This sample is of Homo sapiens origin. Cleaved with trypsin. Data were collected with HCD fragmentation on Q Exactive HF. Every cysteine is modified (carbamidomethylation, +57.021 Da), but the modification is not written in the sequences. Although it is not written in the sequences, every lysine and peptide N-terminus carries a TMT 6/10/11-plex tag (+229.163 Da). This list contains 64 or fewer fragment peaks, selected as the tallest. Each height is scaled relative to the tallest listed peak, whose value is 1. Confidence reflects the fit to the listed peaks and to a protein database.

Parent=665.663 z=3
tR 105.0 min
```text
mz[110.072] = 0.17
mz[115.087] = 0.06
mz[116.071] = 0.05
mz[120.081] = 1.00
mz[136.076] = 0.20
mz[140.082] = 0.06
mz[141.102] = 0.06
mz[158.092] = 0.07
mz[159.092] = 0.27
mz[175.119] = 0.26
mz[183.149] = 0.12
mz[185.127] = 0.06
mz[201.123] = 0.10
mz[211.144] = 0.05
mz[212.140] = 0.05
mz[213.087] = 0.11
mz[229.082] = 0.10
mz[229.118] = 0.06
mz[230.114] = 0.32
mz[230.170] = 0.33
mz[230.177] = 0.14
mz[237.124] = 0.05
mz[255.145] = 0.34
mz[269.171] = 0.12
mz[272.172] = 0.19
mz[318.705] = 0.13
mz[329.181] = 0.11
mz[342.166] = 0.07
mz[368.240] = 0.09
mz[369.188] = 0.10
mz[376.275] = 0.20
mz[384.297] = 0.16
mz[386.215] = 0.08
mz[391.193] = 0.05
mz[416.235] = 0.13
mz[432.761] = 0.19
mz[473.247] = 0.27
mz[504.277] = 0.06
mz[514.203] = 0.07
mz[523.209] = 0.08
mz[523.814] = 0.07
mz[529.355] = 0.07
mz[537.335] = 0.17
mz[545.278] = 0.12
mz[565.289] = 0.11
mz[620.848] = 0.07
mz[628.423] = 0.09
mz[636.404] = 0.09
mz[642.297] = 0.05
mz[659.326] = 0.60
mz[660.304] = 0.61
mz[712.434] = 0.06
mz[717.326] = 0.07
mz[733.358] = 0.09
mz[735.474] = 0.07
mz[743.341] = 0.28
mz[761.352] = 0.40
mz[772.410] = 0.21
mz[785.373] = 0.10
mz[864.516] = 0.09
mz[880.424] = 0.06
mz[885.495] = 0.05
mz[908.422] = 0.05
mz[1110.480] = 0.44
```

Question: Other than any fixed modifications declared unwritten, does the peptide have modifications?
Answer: Nope.

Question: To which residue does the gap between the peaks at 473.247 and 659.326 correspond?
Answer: Peak-to-peak difference 186.079; matches tryptophan (W), residue mass 186.079.

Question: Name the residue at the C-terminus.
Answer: Arginine [R].

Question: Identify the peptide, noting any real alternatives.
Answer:
1) GEEDTFSDLIWSNPR [confident, 99%]

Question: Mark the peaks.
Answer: F immonium (120.081); y1-NH3 (158.092); W immonium (159.092); y1 (175.119); internal DL-CO (201.123); internal DL (229.118); whole tag (230.170); y4^2+ (237.124); y2-NH3 (255.145); y2 (272.172); y3-NH3 (369.188); y3 (386.215); b2 (416.235); y4 (473.247); b3 (545.278); b4-H2O (642.297); y5 (659.326); b4 (660.304); a5 (733.358); b5-H2O (743.341); b5 (761.352); y6 (772.410); a6 (880.424); y7 (885.495); b6 (908.422); b8 (1110.480)

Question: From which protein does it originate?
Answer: Ankyrin repeat and LEM domain-containing protein 2 (ANKLE2, Q86XL3), residues 320 to 334.

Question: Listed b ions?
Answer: b2, b3, b4, b5, b6 and b8.

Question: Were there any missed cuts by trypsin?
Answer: The peptide contains none.